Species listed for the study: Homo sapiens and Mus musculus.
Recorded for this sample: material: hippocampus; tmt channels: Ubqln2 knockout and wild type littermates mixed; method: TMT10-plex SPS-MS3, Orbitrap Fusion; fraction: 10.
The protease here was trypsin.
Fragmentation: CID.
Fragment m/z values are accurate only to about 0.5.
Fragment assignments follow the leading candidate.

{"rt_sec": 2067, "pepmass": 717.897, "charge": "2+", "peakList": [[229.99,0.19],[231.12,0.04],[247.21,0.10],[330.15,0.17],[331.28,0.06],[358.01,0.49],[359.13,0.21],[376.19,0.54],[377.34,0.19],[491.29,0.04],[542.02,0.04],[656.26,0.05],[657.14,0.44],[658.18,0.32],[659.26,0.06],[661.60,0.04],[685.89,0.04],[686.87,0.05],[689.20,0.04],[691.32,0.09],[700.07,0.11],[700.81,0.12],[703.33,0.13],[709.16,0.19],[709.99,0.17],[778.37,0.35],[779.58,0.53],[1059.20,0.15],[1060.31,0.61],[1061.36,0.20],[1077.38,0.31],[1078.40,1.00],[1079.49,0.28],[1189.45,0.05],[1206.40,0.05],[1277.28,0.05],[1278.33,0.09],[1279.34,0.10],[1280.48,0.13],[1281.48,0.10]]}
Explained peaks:
376.19: y1
491.29: y2
691.32: y4
778.37: y5
1077.38: y8
358.01: b1
542.02: b3
657.14: b4
1059.20: b8
330.15: a1
377.34: y1 isotope
Top hit: (+229.16)-QPSDSSIDK(+229.16) [0.99]
Modified residues: a TMT 6/10/11-plex tag on the N-terminus and a TMT 6/10/11-plex tag on K9; Formula: C55[13C]8H105N13[15N]2O22; Cleavages seen: 6 of 8; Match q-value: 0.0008; Organism: Mus musculus; Measured neutral mass: 1433.779 Da; Residues the ladder does not order: P2-S3, S6-I7